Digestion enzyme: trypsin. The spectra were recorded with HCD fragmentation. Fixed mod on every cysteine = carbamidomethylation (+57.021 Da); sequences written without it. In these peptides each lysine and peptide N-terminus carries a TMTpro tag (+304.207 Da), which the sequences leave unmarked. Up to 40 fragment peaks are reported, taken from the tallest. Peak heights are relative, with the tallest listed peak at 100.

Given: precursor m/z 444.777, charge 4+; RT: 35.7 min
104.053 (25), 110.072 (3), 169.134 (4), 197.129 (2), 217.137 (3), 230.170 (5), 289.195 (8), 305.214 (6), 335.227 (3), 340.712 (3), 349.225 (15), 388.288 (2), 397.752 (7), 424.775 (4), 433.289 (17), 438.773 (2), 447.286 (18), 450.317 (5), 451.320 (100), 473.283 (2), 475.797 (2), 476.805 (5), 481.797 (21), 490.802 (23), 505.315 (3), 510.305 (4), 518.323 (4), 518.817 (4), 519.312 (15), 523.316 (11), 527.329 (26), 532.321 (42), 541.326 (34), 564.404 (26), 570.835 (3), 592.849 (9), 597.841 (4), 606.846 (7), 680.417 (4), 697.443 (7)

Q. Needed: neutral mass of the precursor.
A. 1775.079 Da, found by subtracting 1.00728 from the m/z and multiplying the difference by 4.

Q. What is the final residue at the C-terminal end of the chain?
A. Lysine [K].

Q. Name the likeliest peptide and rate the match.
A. {"RVHPVSTMIK": 0.99}

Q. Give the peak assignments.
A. 104.053 [immonium M] | 110.072 [immonium H] | 169.134 [internal PV-CO] | 197.129 [internal PV] | 305.214 [cleaved tag] | 340.712 [b(3)-NH3++] | 349.225 [b(3)++] | 397.752 [b(4)++] | 438.773 [b(5)-NH3++] | 447.286 [b(5)++] | 451.320 [y(1)] | 481.797 [b(6)-H2O++] | 490.802 [b(6)++] | 532.321 [b(7)-H2O++] | 541.326 [b(7)++] | 564.404 [y(2)] | 597.841 [b(8)-H2O++] | 606.846 [b(8)++] | 680.417 [b(3)-NH3] | 697.443 [b(3)]

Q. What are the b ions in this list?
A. b3, b4, b5, b6, b7 and b8.

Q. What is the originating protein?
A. L-lactate dehydrogenase A chain (LDHA, P00338, Homo sapiens), residues 269 to 278.